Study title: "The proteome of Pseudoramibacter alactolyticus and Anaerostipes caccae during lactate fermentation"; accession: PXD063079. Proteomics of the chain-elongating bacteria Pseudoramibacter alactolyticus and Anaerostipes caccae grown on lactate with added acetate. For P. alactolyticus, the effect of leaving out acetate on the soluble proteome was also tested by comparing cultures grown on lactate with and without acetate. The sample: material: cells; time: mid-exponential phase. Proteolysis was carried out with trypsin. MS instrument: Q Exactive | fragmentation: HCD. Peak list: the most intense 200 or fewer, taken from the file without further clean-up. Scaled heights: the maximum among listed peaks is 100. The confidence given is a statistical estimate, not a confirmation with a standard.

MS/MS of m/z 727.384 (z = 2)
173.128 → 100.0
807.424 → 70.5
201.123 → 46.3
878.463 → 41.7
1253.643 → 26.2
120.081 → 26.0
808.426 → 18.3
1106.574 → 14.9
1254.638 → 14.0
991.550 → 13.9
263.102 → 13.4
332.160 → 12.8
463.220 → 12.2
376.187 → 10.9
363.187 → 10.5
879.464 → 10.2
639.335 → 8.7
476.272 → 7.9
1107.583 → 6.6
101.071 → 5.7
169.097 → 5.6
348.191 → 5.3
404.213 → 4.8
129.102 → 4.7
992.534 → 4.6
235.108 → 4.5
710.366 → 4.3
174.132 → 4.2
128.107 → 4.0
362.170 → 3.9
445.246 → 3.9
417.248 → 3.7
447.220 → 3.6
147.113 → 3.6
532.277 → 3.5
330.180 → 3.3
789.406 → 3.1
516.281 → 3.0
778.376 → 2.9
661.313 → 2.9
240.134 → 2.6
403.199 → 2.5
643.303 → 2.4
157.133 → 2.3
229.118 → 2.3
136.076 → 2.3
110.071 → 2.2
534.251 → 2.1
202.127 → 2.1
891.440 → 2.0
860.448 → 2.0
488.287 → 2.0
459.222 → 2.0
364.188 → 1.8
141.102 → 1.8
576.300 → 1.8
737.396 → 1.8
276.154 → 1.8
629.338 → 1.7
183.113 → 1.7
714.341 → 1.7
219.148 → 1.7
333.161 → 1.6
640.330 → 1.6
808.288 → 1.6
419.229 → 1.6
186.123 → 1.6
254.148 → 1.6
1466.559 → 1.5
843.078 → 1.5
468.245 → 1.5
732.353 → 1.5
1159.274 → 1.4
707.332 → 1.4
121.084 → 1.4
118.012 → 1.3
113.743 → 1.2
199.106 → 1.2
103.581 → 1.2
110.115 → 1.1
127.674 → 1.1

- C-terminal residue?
  Lysine (K).

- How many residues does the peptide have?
  The peptide is 13 residues long.

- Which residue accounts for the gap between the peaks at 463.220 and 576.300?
  The distance between the peaks is 113.080, which fits the residue mass of leucine or isoleucine (L/I), 113.084.

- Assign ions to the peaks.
  y1 (147.113) | y2 (276.154) | y3 (363.187) | y4 (476.272) | y5 (639.335) | y6 (710.366) | y7 (807.424) | y7++ (404.213) | y8 (878.463) | y9 (991.550) | y10 (1106.574) | y11 (1253.643) | b2 (201.123) | b3 (348.191) | b4 (463.220) | b5 (576.300) | y1-H2O (129.102) | y7-H2O (789.406) | y8-H2O (860.448) | b2-H2O (183.113) | b3-H2O (330.180) | a2 (173.128) | int(AP-CO) (141.102) | int(AP) (169.097) | int(DI) (229.118) | int(AY) (235.108) | int(APA) (240.134) | int(FD) (263.102) | int(PAY) (332.160) | int(VFD) (362.170) | int(YLS) (364.188) | int(FDI) (376.187) | int(APAY) (403.199) | int(PAYL) (445.246) | int(FDIA) (447.220) | int(PAYLS) (532.277) | imm. F (120.081) | imm. Y (136.076) | imm. F isotope (121.084) | a2 isotope (174.132) | b2 isotope (202.127) | int(PAY) isotope (333.161) | y7 isotope (808.426) | y8 isotope (879.464) | y10 isotope (1107.583) | y11 isotope (1254.638)

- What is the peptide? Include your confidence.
  1. TVFDIAPAYLSEK: very high, 99%

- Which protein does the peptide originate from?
  Meso-diaminopimelate D-dehydrogenase (ANACAC_02722, B0MGK4, Anaerostipes caccae), residues 306 to 318.